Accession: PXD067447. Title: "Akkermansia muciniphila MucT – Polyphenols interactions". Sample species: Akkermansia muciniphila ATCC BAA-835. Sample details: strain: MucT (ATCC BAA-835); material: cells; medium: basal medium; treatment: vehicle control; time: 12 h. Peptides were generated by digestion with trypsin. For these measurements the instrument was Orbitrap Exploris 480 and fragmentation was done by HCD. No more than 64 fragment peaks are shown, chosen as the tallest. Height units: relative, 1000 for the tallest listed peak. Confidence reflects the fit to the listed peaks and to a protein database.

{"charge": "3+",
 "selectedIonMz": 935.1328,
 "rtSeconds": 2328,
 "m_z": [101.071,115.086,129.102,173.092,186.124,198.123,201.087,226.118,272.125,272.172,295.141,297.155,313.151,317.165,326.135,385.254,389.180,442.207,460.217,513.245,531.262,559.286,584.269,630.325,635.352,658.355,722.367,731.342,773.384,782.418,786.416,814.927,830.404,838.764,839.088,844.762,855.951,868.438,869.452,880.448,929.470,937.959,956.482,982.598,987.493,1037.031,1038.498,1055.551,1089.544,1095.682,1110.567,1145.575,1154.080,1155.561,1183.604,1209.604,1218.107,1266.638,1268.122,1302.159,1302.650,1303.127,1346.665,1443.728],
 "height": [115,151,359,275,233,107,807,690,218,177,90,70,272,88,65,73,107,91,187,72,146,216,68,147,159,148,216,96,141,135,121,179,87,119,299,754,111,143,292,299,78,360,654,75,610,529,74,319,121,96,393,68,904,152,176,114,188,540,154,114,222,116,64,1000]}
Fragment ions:
272.172  y2 +PR
385.254  y3 +L
635.352  y5 +SY
782.418  y6 +F
869.452  y7 +S
956.482  y8 +S
1055.551  y9 +V
1183.604  y10 +Q
1346.665  y11 +Y
1443.728  y12 +P
722.367  y12²⁺
786.416  y13²⁺ +K
814.927  y14²⁺ +G
880.448  y15²⁺ +M
937.959  y16²⁺ +D
987.493  y17²⁺ +V
1037.031  y18²⁺ +V
1110.567  y19²⁺ +F
1154.080  y20²⁺ +S
1218.107  y21²⁺ +Q
1266.638  y22²⁺ +P
844.762  y22³⁺
1302.159  y23²⁺ +A
868.438  y23³⁺
201.087  b2 +AE
272.125  b3 +A
584.269  b6 +PQS
731.342  b7 +F
830.404  b8 +V
929.470  b9 +V
1145.575  y20-NH3²⁺
1209.604  y21-NH3²⁺
173.092  a2
186.124  internal-GK
198.123  internal-PQ-CO
226.118  internal-PQ
295.141  internal-PQS-H2O
297.155  internal-APQ
313.151  internal-PQS
317.165  internal-MGK
389.180  internal-PYQ
460.217  internal-PQSF
559.286  internal-PQSFV
658.355  internal-PQSFVV
101.071  imm. Q
1302.650  y23²⁺ isotope
Best candidate: AEAPQSFVVDMGKPYQVSSFSYLPR - 99%
Modifications: none
Elemental formula: C128H191N31O38S
Monoisotopic mass: 2802.3687 Da
Error: +2.8 ppm
Matched intensity: 84%
Cleavages seen: 21 of 24
From protein: alpha-L-fucosidase (Amuc_0392, B2UNB9)
Species: Akkermansia muciniphila
Residues the ladder does not order: A1-E2, S21-Y22, P24-R25